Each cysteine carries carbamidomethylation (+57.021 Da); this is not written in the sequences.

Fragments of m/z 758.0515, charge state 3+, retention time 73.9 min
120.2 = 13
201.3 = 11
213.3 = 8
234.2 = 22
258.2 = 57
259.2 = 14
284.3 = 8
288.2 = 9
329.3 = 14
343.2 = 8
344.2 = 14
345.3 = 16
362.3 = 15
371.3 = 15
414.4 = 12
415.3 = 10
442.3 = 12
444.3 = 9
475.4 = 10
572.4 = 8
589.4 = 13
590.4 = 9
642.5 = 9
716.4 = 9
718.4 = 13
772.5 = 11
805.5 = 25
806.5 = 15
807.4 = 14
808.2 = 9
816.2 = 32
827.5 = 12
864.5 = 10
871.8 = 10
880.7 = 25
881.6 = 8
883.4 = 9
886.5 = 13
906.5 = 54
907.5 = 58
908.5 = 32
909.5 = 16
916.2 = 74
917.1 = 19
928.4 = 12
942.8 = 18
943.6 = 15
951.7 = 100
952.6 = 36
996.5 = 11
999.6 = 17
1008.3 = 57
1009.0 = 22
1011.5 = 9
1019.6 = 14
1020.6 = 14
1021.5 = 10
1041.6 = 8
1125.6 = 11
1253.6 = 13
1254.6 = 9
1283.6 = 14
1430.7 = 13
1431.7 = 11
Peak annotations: 951.7 [y17++]; 916.2 [y16++]; 1008.3 [y18++]; 258.2 [b3+]; 816.2 [y14++]; 880.7 [y15++]; 234.2 [y2+]; 345.3 [y3-NH3+]; 371.3 [b4+]; 362.3 [y3+]; 344.2 [y3-H2O+]; 1283.6 [y11+]; 1430.7 [y12+]; 120.2 [imm. F]; 589.4 [y5+]; 442.3 [b5+]; 827.5 [y7+]; 414.4 [y7++ or a5+]; 928.4 [y8+]; 772.5 [y13++]; 1431.7 [y12+ 13C]; 475.4 [y4+]; 642.5 [b7+ or y11++]; 1041.6 [y9+]; 572.4 [y5-NH3+]
Best match: SGILAAESIFNQLTSENLQSK with a sodium ion in place of a proton (+21.982 Da) (unlocalised) (probable)
Measured neutral mass: 2271.133 Da

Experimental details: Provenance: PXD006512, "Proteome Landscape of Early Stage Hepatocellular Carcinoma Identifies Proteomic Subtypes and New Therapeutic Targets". The sample originates from Homo sapiens. The peptides result from digestion with trypsin. The fragmentation method was HCD, and the measurements were made on Orbitrap Fusion. Low-resolution MS/MS; allow 0.5 m/z on fragment masses.